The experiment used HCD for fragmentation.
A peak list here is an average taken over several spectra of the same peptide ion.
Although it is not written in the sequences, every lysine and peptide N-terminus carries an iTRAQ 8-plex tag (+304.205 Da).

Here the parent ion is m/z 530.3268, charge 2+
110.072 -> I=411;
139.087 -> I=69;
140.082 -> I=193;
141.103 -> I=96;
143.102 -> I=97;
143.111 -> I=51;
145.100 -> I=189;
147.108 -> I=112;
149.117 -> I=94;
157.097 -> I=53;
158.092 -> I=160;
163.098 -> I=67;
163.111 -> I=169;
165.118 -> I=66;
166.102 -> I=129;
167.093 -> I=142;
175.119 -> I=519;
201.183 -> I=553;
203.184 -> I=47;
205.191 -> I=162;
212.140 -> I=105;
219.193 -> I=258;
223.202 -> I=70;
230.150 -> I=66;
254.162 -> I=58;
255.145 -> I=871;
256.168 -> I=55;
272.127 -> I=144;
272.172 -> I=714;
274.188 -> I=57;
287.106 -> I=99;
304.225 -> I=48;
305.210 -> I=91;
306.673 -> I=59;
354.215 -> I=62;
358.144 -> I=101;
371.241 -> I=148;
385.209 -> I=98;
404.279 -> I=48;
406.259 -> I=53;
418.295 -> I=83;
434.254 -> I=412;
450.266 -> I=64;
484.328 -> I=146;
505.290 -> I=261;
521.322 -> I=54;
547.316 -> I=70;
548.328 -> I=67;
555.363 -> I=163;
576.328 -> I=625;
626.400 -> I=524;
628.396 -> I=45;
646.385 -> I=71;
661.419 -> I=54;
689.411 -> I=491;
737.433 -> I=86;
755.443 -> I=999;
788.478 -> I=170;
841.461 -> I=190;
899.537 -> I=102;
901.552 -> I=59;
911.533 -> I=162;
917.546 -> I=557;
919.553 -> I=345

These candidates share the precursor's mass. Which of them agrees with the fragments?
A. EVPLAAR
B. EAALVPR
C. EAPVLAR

Option B.

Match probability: 99%
What each peak is: 175.12 [y1+], 272.17 [y2+], 371.24 [y3+], 484.33 [y4+], 555.36 [y5+], 626.40 [y6+], 434.25 [b1+], 505.29 [b2+], 576.33 [b3+], 689.41 [b4+], 788.48 [b5+], 158.09 [y1-NH3+], 254.16 [y2-H2O+], 255.15 [y2-NH3+], 354.22 [y3-NH3+], 406.26 [a1+], 548.33 [a3+], 661.42 [a4+], 521.32 [p-H2O++], 256.17 [internal AAL], 305.21 [tag ion]